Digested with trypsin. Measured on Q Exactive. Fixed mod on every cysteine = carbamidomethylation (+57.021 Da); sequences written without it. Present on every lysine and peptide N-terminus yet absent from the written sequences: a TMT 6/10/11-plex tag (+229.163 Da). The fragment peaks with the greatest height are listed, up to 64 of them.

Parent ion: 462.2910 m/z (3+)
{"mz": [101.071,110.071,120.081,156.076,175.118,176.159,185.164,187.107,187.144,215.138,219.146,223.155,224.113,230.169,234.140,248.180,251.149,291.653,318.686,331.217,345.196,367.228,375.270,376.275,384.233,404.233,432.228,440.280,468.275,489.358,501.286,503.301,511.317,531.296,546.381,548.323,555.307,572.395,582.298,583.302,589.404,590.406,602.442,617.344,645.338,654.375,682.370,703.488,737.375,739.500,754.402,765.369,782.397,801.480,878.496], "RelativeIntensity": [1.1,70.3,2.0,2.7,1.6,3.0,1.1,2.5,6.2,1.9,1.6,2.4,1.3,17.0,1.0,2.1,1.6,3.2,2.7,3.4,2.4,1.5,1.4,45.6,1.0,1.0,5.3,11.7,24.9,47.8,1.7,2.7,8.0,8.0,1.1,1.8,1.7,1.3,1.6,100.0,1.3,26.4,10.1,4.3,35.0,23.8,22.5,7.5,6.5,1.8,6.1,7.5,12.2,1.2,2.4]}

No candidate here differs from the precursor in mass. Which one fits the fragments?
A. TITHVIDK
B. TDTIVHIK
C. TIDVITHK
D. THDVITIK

Option D: THDVITIK.

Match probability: 0.99
Ions assigned:
110.071,H immonium
187.144,internal IT-CO
215.138,internal IT
230.169,cleaved tag
331.217,b1
376.275,y1
440.280,a2
468.275,b2
489.358,y2
555.307,a3
572.395,y3-H2O
583.302,b3
590.406,y3
654.375,a4
682.370,b4
703.488,y4
878.496,b6-H2O